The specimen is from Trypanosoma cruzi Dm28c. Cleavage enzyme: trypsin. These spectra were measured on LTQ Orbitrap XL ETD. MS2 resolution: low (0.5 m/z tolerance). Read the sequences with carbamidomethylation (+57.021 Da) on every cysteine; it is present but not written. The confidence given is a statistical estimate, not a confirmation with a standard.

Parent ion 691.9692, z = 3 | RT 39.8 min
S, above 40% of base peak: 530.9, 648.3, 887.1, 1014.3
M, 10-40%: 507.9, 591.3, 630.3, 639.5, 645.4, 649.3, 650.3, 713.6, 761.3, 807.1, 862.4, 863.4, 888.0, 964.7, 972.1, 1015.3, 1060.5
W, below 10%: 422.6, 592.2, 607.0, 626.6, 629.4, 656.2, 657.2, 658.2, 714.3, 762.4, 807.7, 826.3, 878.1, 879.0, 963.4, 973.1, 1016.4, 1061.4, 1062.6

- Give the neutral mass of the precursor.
  2072.886 Da, found by subtracting 1.00728 from the m/z and multiplying the difference by 3.

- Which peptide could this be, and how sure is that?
  MGICGEHGGDPTTIGFCHK (99%)

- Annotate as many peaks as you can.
  648.3  y(5)
530.9  y(9) 2+
1014.3  b(10)
887.1  y(16) 2+
972.1  y(18) 2+
807.1  y(15) 2+ or b(16)-H2O 2+
761.3  y(6)
649.3  y(5) isotope
862.4  y(7)
1015.3  b(10) isotope
713.6  b(14) 2+ or y(13) 2+
630.3  y(5)-H2O or b(6)-H2O
863.4  y(7) isotope
591.3  y(4)
507.9  b(10) 2+
1060.5  y(9)
645.4  y(12) 2+
964.7  b(18) 2+
963.4  y(8)
878.1  y(16)-H2O 2+
657.2  b(13) 2+
607.0  b(12) 2+
762.4  y(6) isotope
1061.4  y(9) isotope
629.4  y(17) 3+